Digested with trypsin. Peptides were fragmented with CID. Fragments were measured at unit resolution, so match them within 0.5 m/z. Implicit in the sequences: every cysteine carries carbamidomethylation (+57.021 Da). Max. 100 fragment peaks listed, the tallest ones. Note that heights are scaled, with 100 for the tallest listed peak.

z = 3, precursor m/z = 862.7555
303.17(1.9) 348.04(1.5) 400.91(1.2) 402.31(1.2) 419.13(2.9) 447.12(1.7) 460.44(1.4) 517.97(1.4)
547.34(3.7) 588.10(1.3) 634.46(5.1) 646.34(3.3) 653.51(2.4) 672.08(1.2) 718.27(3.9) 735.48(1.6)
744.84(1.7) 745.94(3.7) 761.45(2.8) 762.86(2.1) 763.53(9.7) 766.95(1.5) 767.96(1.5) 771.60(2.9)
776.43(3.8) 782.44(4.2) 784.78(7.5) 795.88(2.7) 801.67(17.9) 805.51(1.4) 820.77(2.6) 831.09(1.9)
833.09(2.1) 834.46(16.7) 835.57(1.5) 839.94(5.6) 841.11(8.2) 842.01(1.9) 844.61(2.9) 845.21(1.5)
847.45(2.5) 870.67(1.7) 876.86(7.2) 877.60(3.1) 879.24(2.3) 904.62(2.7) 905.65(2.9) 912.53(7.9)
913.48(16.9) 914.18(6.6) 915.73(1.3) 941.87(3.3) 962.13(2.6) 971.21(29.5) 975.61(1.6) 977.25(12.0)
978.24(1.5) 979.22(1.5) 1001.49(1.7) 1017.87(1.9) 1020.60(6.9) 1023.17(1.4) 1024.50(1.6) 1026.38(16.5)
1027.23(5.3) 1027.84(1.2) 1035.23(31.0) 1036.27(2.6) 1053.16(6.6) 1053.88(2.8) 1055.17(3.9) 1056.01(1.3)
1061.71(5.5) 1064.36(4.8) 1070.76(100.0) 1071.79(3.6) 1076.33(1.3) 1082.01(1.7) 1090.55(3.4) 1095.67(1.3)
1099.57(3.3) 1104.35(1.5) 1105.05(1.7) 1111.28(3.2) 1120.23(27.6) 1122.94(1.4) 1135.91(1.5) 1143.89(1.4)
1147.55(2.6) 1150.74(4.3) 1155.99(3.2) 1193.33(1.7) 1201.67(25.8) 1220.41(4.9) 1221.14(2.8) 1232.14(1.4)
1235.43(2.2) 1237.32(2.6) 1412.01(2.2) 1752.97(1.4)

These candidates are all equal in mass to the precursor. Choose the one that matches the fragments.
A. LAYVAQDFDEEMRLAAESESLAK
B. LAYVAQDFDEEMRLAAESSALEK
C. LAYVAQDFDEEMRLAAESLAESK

It is B, LAYVAQDFDEEMRLAAESSALEK.

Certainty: 99%
Peak annotations: {"y19++": 1070.76, "y18++": 1035.23, "y17++": 971.21, "y20++": 1120.23, "y21++": 1201.67, "y21+++": 801.67, "y16++": 913.48, "y8": 834.46, "y18-H2O++ or y18-NH3++": 1026.38, "b17++": 977.25, "y7": 763.53, "b16++": 912.53, "b18++": 1020.60, "y15++": 839.94, "y6": 634.46, "b19++": 1064.36, "y14++": 782.44, "y13++": 718.27, "b19-H2O++": 1055.17, "y5": 547.34, "b20++": 1099.57, "b6": 646.34, "y9": 905.65, "b7": 761.45, "y22++": 1237.32, "y12++": 653.51, "y8 iso1": 835.57}